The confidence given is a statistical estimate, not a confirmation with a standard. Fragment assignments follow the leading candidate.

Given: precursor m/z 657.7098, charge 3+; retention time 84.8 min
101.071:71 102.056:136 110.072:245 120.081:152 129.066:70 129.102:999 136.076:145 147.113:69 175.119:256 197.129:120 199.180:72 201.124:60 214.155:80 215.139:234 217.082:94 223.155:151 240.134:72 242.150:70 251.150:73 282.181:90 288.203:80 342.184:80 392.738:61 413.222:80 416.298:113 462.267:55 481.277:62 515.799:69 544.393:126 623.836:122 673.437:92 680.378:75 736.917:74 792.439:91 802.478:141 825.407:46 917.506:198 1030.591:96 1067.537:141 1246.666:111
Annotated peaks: 175.119 (y1 +R), 288.203 (y2 +I), 416.298 (y3 +K), 544.393 (y4 +K), 673.437 (y5 +E), 802.478 (y6 +E), 917.506 (y7 +D), 1030.591 (y8 +L), 515.799 (y8++), 1246.666 (y10 +SE), 623.836 (y10++), 680.378 (y11++ +L), 736.917 (y12++ +L), 392.738 (y6-H2O++), 792.439 (y13-NH3++), 481.277 (b4-H2O), 462.267 (b8-H2O++), 102.056 (a1), 215.139 (a2), 201.124 (int(LS)), 214.155 (int(QL-CO)), 217.082 (int(SE)), 242.150 (int(QL)), 101.071 (imm Q)
Leading candidate: EIKQLLSELDEEKKIR (secure, 99%)
Modifications: none
Calculated mass: 1970.1048 Da
Error: +1.4 ppm
Share of listed intensity explained: 50%
From protein: SH3 domain-containing kinase-binding protein 1 (SH3KBP1, Q96B97)
Location: 633-648
Taxon: Homo sapiens
Residues the ladder does not order: E1-Q4, S7-E8

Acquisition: Organism: Homo sapiens. Sample conditions: material: peripheral blood mononuclear cells; treatment: inflammatory stimulation; extract: nuclear proteins; method: Q Exactive LC-MS/MS. The digesting enzyme was trypsin. These are HCD spectra.